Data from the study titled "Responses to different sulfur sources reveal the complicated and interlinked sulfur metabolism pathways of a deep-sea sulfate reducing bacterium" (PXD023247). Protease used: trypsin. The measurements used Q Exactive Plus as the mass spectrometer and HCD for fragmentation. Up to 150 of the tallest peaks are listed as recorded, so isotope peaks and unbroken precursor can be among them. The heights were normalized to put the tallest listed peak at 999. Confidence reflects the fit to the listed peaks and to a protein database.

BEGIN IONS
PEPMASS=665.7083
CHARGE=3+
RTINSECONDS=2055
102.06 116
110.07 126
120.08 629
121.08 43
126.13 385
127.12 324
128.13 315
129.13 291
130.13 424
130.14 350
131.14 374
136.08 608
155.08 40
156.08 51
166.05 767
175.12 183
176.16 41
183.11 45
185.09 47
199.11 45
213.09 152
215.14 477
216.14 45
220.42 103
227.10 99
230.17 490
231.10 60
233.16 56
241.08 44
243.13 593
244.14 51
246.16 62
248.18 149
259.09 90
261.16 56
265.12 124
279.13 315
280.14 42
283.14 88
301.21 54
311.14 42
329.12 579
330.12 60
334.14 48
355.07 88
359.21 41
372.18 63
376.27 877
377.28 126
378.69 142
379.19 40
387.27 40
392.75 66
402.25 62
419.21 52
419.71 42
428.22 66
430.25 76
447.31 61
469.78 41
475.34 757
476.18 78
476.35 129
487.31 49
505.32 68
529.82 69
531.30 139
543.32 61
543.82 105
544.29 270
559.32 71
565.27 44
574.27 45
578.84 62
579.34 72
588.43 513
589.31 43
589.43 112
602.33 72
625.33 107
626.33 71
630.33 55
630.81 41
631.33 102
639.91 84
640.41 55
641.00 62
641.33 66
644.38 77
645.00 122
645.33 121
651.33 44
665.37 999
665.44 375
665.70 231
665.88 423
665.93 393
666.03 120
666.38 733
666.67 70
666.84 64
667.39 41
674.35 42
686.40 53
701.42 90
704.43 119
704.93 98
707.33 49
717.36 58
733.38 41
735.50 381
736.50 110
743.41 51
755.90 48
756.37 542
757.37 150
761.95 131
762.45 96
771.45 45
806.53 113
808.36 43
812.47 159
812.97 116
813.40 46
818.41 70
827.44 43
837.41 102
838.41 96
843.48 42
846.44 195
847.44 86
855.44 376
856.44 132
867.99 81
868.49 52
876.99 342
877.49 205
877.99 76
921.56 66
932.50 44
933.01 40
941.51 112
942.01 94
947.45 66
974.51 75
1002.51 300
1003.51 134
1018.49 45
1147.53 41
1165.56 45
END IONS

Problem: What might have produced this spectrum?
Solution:
#1 IEETDEK(tmt)DAFLVK(tmt) - high

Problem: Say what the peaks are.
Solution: y1 at 376.27, y2 at 475.34, y3 at 588.43, y4 at 735.50, y5 at 806.53, y6 at 921.56, y7++ at 639.91, y8++ at 704.43, y9++ at 761.95, y10++ at 812.47, y11++ at 876.99, y12++ at 941.51, b2 at 243.13, b3 at 372.18, b9++ at 630.81, y11-H2O++ at 867.99, y12-H2O++ at 932.50, a2 at 215.14, internal-DAF at 334.14, internal-DEK(tmt) at 602.33, internal-DEK(tmt)D at 717.36, E immonium at 102.06, F immonium at 120.08, cleaved tag at 230.17, reporter ion at 126.13, reporter ion at 127.12, reporter ion at 128.13, reporter ion at 129.13, reporter ion at 130.13, reporter ion at 130.14, reporter ion at 131.14, F immonium isotope at 121.08, a2 isotope at 216.14, b2 isotope at 244.14, y1 isotope at 377.28, y2 isotope at 476.35, y3 isotope at 589.43, y7++ isotope at 640.41, y8++ isotope at 704.93, y4 isotope at 736.50, y9++ isotope at 762.45, y10++ isotope at 812.97, y11-H2O++ isotope at 868.49, y11++ isotope at 877.49, y11++ 2nd isotope at 877.99, y12-H2O++ isotope at 933.01, y12++ isotope at 942.01

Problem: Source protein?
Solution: Large ribosomal subunit assembly factor BipA (typA, A0A6P1ZH34), residues 347 to 359.